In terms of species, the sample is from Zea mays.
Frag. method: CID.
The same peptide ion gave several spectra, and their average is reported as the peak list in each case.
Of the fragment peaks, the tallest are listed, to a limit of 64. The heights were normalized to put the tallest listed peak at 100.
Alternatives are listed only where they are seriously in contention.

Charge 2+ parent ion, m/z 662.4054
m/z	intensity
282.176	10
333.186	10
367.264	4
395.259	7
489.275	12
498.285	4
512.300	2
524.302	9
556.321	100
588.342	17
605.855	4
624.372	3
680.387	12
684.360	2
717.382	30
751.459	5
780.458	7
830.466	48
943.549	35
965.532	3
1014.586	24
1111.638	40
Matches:
- IVPAILEVGVWK (prob. 0.99)
Matched intensity: 89% | Bond coverage: 9 of 11 | Order taken from the database: G9-V10, W11-K12
Peak labels:
333.186  y2
489.275  y4
588.342  y5
717.382  y6
830.466  y7
943.549  y8
1014.586  y9
1111.638  y10
556.321  y10++
605.855  y11++
282.176  internal PAI
395.259  internal PAIL
524.302  internal PAILE